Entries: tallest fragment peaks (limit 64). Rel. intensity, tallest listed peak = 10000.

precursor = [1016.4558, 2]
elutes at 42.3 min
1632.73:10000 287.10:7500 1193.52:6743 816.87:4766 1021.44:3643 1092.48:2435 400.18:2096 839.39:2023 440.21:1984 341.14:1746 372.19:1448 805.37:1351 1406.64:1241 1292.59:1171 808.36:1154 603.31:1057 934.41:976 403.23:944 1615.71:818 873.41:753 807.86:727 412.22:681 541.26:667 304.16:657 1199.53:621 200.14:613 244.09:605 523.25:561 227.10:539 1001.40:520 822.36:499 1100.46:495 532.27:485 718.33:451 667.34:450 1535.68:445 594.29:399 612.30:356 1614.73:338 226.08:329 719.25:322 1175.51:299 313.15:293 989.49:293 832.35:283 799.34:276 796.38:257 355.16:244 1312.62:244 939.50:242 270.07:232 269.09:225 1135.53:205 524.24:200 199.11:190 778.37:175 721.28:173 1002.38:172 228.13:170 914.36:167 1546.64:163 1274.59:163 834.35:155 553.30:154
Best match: [Carbamyl]-ENLPENVTASESDAEVER
Est. probability: 0.99
Lower-ranked matches: none found
Modified residues: carbamylation on the N-terminus | Formula: C81H130N24O37 | Theoretical neutral mass: 2030.9029 Da | Precursor error: -2.9 ppm | Explained intensity: 89% | Cleavages seen: 15 of 17 | Protein match: NACHT, LRR and PYD domains-containing protein 2 (NLRP2, Q9NX02) | Order not shown by the fragments: E1-N2, E17-R18
Assignments: 304.16 (y(2)) | 403.23 (y(3)) | 532.27 (y(4)) | 603.31 (y(5)) | 718.33 (y(6)) | 805.37 (y(7)) | 934.41 (y(8)) | 1021.44 (y(9)) | 1092.48 (y(10)) | 1193.52 (y(11)) | 1292.59 (y(12)) | 1406.64 (y(13)) | 1535.68 (y(14)) | 1632.73 (y(15)) | 816.87 (y(15)(2+)) | 873.41 (y(16)(2+)) | 287.10 (b(2)) | 400.18 (b(3)) | 839.39 (b(7)) | 1175.51 (y(11)-H2O) | 1274.59 (y(12)-H2O) | 1614.73 (y(15)-H2O) | 1615.71 (y(15)-NH3) | 807.86 (y(15)-H2O(2+)) | 808.36 (y(15)-NH3(2+)) | 269.09 (b(2)-H2O) | 270.07 (b(2)-NH3) | 822.36 (b(7)-NH3) | 372.19 (a(3)) | 199.11 (internal PE-CO) | 200.14 (internal NL-CO) | 226.08 (internal EN-H2O) | 227.10 (internal PE) | 228.13 (internal NL) | 244.09 (internal EN) | 341.14 (internal PEN) | 440.21 (internal PENV) | 541.26 (internal PENVT) | 612.30 (internal PENVTA)

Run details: The sample material stems from Homo sapiens. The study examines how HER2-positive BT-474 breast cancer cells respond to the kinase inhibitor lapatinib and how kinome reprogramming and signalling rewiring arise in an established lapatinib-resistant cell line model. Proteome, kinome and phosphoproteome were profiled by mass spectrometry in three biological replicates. Sample conditions: strain: BT-474; material: cultured breast cancer cells; extract: full proteome, hydrophilic strong anion exchange fractionation; fraction: 20. Proteins were proteolysed with trypsin. The data were collected using HCD fragmentation.